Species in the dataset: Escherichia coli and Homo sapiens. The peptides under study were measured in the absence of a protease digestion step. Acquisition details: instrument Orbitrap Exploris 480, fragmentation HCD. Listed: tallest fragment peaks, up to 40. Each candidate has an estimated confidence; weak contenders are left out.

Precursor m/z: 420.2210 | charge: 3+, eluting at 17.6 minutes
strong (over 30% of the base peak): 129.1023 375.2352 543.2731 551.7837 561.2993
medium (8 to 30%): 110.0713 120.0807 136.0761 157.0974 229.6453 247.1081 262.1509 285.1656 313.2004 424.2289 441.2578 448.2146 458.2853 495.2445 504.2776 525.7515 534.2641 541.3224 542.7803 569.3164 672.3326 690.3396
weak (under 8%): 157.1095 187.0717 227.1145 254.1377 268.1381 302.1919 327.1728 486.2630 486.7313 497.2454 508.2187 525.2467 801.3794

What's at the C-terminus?
Leucine or isoleucine (L/I).

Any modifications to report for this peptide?
No modification to report.

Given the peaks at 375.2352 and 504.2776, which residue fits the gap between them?
The two peaks differ by 129.0424; this matches glutamate (E), residue mass 129.0426.

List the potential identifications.
GVRQQEGESRL [99%]

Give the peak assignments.
y3 +SRL 375.2352 | y4 +E 504.2776 | y5 +G 561.2993 | y6 +E 690.3396 | y9 2+ +RQQ 551.7837 | b2 +GV 157.0974 | b3 +R 313.2004 | b4 +Q 441.2578 | b5 +Q 569.3164 | y4-H2O 486.2630 | y6-H2O 672.3326 | y7-NH3 801.3794 | y9-H2O 2+ 542.7803 | y9-NH3 2+ 543.2731 | b4-NH3 424.2289 | a2 129.1023 | a5 541.3224 | internal EG 187.0717 | internal RQ 285.1656

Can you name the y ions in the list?
y3, y4, y5, y6 and y9.

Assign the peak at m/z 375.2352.
The peak at m/z 375.2352 comes from y3, that is, the last 3 residues (SRL), charge 1+.

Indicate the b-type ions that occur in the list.
b2, b3, b4 and b5.

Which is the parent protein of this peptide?
L-lactate dehydrogenase B chain (LDHB, P07195, Homo sapiens), residues 98 to 108.